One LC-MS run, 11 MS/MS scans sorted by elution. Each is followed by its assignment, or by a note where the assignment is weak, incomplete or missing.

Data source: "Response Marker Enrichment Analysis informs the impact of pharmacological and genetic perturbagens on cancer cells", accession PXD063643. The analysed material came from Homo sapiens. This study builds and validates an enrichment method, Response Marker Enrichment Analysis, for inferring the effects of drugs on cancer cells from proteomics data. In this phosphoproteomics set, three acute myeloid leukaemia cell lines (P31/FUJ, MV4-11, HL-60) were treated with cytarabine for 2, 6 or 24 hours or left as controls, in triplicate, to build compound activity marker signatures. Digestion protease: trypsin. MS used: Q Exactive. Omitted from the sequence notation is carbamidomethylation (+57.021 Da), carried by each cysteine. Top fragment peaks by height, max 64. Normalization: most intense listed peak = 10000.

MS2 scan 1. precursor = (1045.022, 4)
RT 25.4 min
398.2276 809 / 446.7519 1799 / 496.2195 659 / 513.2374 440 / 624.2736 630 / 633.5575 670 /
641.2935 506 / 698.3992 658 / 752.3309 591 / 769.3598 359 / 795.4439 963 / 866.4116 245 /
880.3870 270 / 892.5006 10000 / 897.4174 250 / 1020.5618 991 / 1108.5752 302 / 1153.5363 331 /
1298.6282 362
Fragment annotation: no ion series assigned
First choice: not identified
Observed mass: 4176.059 Da

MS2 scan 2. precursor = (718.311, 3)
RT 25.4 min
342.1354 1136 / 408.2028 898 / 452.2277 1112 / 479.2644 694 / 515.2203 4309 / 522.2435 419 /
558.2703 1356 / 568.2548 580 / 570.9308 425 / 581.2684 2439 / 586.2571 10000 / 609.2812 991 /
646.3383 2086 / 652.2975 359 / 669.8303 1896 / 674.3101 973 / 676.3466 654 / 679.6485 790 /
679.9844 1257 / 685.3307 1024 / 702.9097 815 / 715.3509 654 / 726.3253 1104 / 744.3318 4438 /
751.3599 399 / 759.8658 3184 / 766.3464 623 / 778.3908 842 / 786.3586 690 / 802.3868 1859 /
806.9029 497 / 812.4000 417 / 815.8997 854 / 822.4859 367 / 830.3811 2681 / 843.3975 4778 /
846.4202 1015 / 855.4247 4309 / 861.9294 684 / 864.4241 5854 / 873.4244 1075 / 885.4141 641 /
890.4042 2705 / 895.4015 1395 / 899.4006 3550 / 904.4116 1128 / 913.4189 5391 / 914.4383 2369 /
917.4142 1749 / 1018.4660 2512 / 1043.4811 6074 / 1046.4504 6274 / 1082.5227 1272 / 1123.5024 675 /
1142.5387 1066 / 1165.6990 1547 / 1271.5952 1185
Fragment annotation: 452.2277 is b5, 581.2684 is b6, 744.3318 is b7, 843.3975 is b8, 914.4383 is b9, 1043.4811 is b10, 522.2435 is b10++, 1142.5387 is b11, 1271.5952 is b12, 812.4000 is b15++, 899.4006 is y16-H3PO4++, 726.3253 is b7-H2O, 759.8658 is b14-H2O++
First choice: SAVGHEYVAEVEKHSS(ph)QTD (confidence 40%); else SAVGHEYVAEVEKHS(ph)SQTD (confidence 35%); else SAVGHEYVAEVEKHSSQT(ph)D (confidence 20%)
From protein: Hematopoietic lineage cell-specific protein (HCLS1, P14317) | Position in protein: 97-115 | Taxon: Homo sapiens | Observed mass: 2151.911 Da

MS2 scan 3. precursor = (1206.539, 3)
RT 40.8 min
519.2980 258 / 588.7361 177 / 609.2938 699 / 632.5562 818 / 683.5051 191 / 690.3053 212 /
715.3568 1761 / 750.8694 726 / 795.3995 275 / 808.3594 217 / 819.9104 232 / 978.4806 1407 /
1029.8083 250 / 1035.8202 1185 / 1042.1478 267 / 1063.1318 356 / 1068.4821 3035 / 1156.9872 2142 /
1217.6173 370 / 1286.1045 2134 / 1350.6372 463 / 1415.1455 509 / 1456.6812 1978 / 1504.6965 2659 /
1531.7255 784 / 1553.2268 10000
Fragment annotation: 519.2980 is y4, 1217.6173 is y11, 715.3568 is y13++, 750.8694 is y14++, 978.4806 is y18++, 1286.1045 is y24++, 1350.6372 is y25++, 1504.6965 is y28-H3PO4++, 1553.2268 is y29-H3PO4++
First choice: AAEAAPPT(ph)QEAQGETEPTEQAPDALEQAADTSRR via the M+1 peak (confidence 85%)
Formula: C144H231N44O63P | Backbone bonds with an ion: 7 of 33 | From protein: Cell cycle and apoptosis regulator protein 2 (CCAR2, Q8N163) | Position in protein: 447-480 | Taxon: Homo sapiens | Observed mass: 3616.595 Da (M+1 peak) | Order not fixed by the main ion series: A1-Q9, A11-E16, P17-Q20, P22-D23, A24-D30, T31-R34

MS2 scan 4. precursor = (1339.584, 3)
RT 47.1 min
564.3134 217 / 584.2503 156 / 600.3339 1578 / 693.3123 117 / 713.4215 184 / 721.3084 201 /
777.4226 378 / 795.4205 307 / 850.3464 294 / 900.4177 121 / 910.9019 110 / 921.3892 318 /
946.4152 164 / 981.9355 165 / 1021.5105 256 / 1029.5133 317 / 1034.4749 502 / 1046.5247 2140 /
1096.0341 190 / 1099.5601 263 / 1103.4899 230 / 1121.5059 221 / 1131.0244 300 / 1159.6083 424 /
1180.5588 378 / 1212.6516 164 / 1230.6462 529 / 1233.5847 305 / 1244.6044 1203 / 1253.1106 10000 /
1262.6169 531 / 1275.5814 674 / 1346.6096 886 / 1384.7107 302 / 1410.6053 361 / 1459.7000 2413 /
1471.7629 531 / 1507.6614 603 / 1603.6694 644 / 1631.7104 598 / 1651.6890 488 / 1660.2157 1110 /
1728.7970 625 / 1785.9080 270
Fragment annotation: 600.3339 is y5, 713.4215 is y6, 1099.5601 is y9, 1212.6516 is y10, 795.4205 is b7, 1021.5105 is b9, 1233.5847 is b11, 1507.6614 is b13, 1410.6053 is b26-H3PO4++, 1603.6694 is b29-H3PO4++, 1660.2157 is b30-H3PO4++
First choice: LKN(deam)GFPHPEPDCNPS(ph)EAASEESNSEIEQEIPVEQK (confidence 60%)
Observed mass: 4015.730 Da

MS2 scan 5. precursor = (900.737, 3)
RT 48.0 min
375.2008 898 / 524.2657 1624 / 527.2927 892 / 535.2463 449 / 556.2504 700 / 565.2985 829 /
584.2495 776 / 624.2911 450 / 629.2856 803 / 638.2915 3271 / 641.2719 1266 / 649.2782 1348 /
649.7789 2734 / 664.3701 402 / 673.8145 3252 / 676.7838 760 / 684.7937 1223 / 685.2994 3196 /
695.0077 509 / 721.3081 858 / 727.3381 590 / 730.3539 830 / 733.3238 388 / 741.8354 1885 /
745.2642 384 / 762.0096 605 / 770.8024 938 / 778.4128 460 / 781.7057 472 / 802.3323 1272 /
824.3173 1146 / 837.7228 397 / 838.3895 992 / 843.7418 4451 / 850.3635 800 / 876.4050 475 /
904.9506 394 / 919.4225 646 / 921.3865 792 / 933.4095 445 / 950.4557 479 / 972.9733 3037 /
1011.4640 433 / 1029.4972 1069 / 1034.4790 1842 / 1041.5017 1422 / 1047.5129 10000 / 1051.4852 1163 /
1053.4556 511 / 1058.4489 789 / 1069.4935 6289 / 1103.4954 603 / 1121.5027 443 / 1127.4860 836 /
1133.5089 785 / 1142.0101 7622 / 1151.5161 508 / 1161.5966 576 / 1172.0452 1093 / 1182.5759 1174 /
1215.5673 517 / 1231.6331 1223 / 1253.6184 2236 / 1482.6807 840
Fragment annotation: 1069.4935 is y8, 535.2463 is y8++, 1182.5759 is y9, 1051.4852 is y8-H2O
First choice: FPSETTFMQEFGDLKT(ph)EEQVQK via the M+1 peak (confidence 55%)
Observed mass: 2699.189 Da (M+1 peak)

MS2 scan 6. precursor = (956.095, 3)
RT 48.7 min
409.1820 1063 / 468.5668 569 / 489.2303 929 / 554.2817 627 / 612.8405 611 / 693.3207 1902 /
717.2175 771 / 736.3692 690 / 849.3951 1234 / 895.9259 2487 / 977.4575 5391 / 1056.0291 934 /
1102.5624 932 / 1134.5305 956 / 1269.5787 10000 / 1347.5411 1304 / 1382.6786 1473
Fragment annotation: 1269.5787 is y11, 1382.6786 is y12, 849.3951 is b8, 977.4575 is b9, 489.2303 is b9++, 895.9259 is y16-H3PO4++, 693.3207 is b13-H3PO4++
First choice: HSTPHAAFQPNS(ph)QIGEEMSQNSFIK via the M+1 peak (confidence 60%)
Observed mass: 2865.263 Da (M+1 peak)

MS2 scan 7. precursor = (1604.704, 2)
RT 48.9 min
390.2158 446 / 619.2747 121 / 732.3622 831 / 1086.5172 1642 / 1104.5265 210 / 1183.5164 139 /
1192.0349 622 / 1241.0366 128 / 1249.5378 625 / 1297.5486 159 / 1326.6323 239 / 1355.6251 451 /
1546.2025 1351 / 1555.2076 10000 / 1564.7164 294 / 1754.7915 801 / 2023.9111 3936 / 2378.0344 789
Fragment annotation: 390.2158 is y4, 619.2747 is y7, 732.3622 is y8, 1241.0366 is y25++, 1326.6323 is b13, 1754.7915 is b17, 2023.9111 is b20, 1086.5172 is y12-H3PO4, 1355.6251 is y15-H3PO4, 1192.0349 is y25-H3PO4++, 1249.5378 is y26-H3PO4++, 2378.0344 is b24-H3PO4, 1555.2076 is parent-H3PO4++
First choice: LQAALDDEEAGGRPAMEPGN(deam)GS(ph)LDLGGDSAGR via the M+1 peak (confidence 90%)
Formula: C126H204N39O55PS | Backbone bonds with an ion: 7 of 31 | From protein: Heterogeneous nuclear ribonucleoprotein U (HNRNPU, Q00839) | Position in protein: 38-69 | Taxon: Homo sapiens | Observed mass: 3207.393 Da (M+1 peak) | Order not fixed by the main ion series: L1-D7, E8-R13, P14-E17, P18-N20, G21-D24, G26-D28, S29-R32

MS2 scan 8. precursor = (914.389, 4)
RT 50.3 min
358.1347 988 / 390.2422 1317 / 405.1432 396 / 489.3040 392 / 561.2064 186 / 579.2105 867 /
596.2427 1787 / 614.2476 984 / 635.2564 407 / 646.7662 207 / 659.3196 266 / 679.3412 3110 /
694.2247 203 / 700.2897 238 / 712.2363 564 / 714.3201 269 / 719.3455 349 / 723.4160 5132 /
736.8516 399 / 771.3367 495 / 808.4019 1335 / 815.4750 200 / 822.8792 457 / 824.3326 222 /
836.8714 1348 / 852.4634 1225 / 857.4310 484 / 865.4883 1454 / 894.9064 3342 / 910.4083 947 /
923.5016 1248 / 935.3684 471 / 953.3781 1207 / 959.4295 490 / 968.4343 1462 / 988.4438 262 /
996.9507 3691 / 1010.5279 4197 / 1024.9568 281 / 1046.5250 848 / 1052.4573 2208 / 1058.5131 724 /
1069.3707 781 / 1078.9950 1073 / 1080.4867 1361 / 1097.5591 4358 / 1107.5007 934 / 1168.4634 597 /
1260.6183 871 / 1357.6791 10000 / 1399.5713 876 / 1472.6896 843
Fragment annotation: 489.3040 is y5, 723.4160 is y7, 852.4634 is y8, 923.5016 is y9, 1010.5279 is y10, 1097.5591 is y11, 1260.6183 is y12, 1357.6791 is y13, 679.3412 is y13++, 1472.6896 is y14, 736.8516 is y14++, 822.8792 is y16++, 894.9064 is y18++, 968.4343 is y19++, 996.9507 is y20++, 712.2363 is b7, 959.4295 is y19-H2O++, 988.4438 is y20-NH3++, 614.2476 is b7-H3PO4, 694.2247 is b7-H2O
First choice: QGSGS(ph)SQPM(ox)EVQEGYGFGSGDDPYSSAEPHVSGVK via the M+1 peak (confidence 40%); else QGS(ph)GSSQPM(ox)EVQEGYGFGSGDDPYSSAEPHVSGVK via the M+1 peak (confidence 30%); else QGSGSS(ph)QPM(ox)EVQEGYGFGSGDDPYSSAEPHVSGVK via the M+1 peak (confidence 15%)
From protein: Transcription intermediary factor 1-beta (TRIM28, Q13263) | Position in protein: 435-469 | Taxon: Homo sapiens | Observed mass: 3653.527 Da (M+1 peak)

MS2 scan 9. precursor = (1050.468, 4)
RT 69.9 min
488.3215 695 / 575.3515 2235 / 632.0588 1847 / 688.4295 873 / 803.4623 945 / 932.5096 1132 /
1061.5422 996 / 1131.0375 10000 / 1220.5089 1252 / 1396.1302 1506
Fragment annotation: 488.3215 is y4, 575.3515 is y5, 688.4295 is y6, 803.4623 is y7, 932.5096 is y8, 1061.5422 is y9, 1131.0375 is y19++, 1396.1302 is y24++
First choice: LT(ph)PLPEDNSM(ox)NVDQDGDPSDRMEVQEQEEDISSLIR via the M+1 peak (confidence 35%); else LTPLPEDNS(ph)M(ox)NVDQDGDPSDRMEVQEQEEDISSLIR via the M+1 peak (confidence 15%)
Observed mass: 4197.843 Da (M+1 peak)

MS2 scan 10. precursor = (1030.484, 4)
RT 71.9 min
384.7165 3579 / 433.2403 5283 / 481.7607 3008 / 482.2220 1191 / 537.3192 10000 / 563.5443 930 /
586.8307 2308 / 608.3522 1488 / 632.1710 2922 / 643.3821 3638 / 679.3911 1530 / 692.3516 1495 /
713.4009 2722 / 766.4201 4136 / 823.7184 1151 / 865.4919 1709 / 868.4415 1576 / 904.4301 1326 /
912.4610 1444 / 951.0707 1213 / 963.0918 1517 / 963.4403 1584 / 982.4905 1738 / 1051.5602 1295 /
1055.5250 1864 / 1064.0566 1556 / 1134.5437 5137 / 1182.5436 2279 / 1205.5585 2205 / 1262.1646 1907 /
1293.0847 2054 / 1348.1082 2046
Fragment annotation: 537.3192 is y5, 608.3522 is y6, 679.3911 is y7, 766.4201 is y8, 865.4919 is y9, 433.2403 is y9++, 1051.5602 is y11, 963.4403 is b9, 482.2220 is b9++, 692.3516 is b13++, 384.7165 is b8-H3PO4++, 481.7607 is b10-H3PO4++, 586.8307 is b12-H3PO4++, 643.3821 is b13-H3PO4++
First choice: GS(ph)PPRPPPPPPLLGTVSS(ph)PSSSPTHLWT(ph)GEVSAAPPPAR (confidence 15%); else GS(ph)PPRPPPPPPLLGTVSSPSSS(ph)PTHLWT(ph)GEVSAAPPPAR (confidence 15%); else GS(ph)PPRPPPPPPLLGTVSS(ph)PSSS(ph)PTHLWTGEVSAAPPPAR (confidence 10%); else GS(ph)PPRPPPPPPLLGTVS(ph)SPSSSPTHLWT(ph)GEVSAAPPPAR (confidence 5%)
Observed mass: 4117.907 Da

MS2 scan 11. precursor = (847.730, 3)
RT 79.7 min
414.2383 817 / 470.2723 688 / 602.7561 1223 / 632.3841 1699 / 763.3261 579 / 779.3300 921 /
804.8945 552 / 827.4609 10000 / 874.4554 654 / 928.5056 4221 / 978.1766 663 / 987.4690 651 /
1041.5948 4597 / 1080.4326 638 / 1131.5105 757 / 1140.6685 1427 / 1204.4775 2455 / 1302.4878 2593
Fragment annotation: 827.4609 is y7, 414.2383 is y7++, 928.5056 is y8, 1041.5948 is y9, 1140.6685 is y10, 763.3261 is b7, 1204.4775 is b12-H3PO4
First choice: FLGQDSDGGS(ph)EEVVLTPAELIER (confidence 75%); else FLGQDS(ph)DGGSEEVVLTPAELIER (confidence 15%)
From protein: DNA replication complex GINS protein SLD5 (GINS4, Q9BRT9) | Position in protein: 7-29 | Taxon: Homo sapiens | Observed mass: 2540.168 Da